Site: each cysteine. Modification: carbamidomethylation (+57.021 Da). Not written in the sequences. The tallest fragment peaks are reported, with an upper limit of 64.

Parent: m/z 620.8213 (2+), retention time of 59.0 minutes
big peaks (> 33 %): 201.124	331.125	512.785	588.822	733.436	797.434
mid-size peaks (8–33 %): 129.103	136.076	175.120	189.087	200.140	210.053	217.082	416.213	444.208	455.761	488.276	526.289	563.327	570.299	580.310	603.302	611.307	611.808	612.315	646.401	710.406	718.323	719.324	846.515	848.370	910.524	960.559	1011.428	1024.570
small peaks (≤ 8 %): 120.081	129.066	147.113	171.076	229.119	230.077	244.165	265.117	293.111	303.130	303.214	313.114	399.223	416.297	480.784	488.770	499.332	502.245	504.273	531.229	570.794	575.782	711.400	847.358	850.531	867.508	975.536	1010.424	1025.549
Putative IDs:
  TDNISFM[Oxidation]LKR (0.99)
Modified residues: oxidation on M7 | Chemical formula: C53H89N15O17S | Calculated monoisotopic mass: 1239.6282 Da | Precursor error: -0.1 ppm | From protein: Tyrosine-protein kinase JAK1 (JAK1, P23458) | Precursor neutral mass: 1239.628 Da | Residues the ladder does not order: none
Identified fragments: {"imm. F": 120.081, "y1": 175.120, "a2": 189.087, "int IS": 201.124, "b2": 217.082, "int DN": 230.077, "a3": 303.130, "y2": 303.214, "b3-H2O": 313.114, "b3": 331.125, "y6++": 399.223, "a4": 416.213, "y3": 416.297, "b4": 444.208, "y7++": 455.761, "y8-CH4SO++": 480.784, "y4-CH4SO": 499.332, "y8-NH3++": 504.273, "y8++": 512.785, "y4": 563.327, "y9++": 570.299, "prec-CH4SO++": 588.822, "prec-H2O++": 611.808, "prec-NH3++": 612.315, "y5-CH4SO": 646.401, "y5": 710.406, "y6-CH4SO": 733.436, "y6": 797.434, "y7-CH4SO": 846.515, "y7": 910.524, "y8-CH4SO": 960.559, "y8": 1024.570}

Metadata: Sample species: Homo sapiens. Sample conditions: material: cultured breast cancer cells. Digested with trypsin. Ion dissociation was performed by HCD.